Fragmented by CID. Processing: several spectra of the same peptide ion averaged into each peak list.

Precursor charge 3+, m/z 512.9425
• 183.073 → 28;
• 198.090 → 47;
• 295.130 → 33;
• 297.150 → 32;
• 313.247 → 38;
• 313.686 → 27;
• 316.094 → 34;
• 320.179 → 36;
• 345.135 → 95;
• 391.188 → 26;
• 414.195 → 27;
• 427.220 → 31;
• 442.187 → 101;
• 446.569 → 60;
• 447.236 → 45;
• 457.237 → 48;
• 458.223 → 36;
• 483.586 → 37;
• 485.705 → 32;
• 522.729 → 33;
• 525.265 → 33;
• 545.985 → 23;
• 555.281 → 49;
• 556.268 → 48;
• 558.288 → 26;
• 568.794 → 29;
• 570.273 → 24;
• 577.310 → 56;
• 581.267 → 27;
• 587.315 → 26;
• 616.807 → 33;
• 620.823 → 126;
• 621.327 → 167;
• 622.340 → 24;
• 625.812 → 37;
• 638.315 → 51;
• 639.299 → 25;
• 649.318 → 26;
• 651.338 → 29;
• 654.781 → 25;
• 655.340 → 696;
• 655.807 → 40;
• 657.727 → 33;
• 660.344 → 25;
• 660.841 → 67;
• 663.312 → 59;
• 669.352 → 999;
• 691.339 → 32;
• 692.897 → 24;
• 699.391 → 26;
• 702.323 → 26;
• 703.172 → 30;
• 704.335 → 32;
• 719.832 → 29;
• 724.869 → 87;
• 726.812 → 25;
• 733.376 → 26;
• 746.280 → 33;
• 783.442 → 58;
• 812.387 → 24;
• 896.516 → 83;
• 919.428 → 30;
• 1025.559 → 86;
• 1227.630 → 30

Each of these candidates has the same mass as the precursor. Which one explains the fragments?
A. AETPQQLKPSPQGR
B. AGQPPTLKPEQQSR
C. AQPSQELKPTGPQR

Answer: C

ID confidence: 0.99
Fragment ions:
457.24,y(4)
558.29,y(5)
655.34,y(6)
783.44,y(7)
896.52,y(8)
1025.56,y(9)
577.31,y(10)(2+)
620.82,y(11)(2+)
669.35,y(12)(2+)
446.57,y(12)(3+)
733.38,y(13)(2+)
297.15,b(3)
638.32,y(6)-NH3
568.79,y(10)-NH3(2+)
660.34,y(12)-H2O(2+)
660.84,y(12)-NH3(2+)
724.87,y(13)-NH3(2+)
183.07,b(2)-NH3
345.14,int SQE
442.19,int PSQE
458.22,int SQEL
621.33,y(11)(2+) isotope